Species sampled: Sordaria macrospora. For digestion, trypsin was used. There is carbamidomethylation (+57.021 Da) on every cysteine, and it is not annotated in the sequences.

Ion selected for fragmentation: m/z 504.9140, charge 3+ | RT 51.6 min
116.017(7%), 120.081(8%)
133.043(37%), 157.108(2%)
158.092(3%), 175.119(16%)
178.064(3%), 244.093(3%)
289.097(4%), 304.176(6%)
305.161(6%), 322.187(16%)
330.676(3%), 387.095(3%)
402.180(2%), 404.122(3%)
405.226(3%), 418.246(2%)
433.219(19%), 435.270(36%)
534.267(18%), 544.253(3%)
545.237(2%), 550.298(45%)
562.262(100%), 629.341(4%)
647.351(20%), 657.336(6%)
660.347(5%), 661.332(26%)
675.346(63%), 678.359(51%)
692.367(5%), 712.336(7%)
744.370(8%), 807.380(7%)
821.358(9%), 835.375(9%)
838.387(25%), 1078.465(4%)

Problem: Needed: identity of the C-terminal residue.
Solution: That is arginine (R).

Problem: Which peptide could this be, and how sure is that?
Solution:
- RFEELCQDLFR [very strong]

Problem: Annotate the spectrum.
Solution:
m/z 120.081: immonium F
m/z 133.043: immonium C(cam)
m/z 157.108: y1-18
m/z 158.092: y1-17
m/z 175.119: y1
m/z 244.093: int(QD)
m/z 289.097: int(CQ)
m/z 304.176: b2
m/z 305.161: y2-17
m/z 322.187: y2
m/z 330.676: y5-18^2
m/z 402.180: int(LCQ)
m/z 404.122: int(CQD)
m/z 405.226: a3
m/z 418.246: y3-17
m/z 433.219: b3
m/z 435.270: y3
m/z 534.267: a4
m/z 544.253: b4-18
m/z 545.237: b4-17
m/z 550.298: y4
m/z 562.262: b4
m/z 647.351: a5
m/z 657.336: b5-18
m/z 660.347: y5-18
m/z 661.332: y5-17
m/z 675.346: b5
m/z 678.359: y5
m/z 807.380: a6
m/z 821.358: y6-17
m/z 835.375: b6
m/z 838.387: y6
m/z 1078.465: b8

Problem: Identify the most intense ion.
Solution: m/z 562.262 represents b4, namely the first 4 residues (RFEE), charge 1+.

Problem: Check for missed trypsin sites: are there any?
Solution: 1 left uncut: after R1.

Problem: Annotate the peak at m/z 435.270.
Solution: Ion: y3. m/z: 435.270. Corresponds to the last 3 residues (LFR), charge 1+.

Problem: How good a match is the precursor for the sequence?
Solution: The m/z should be 504.9136 in theory, so the error is +0.7 ppm.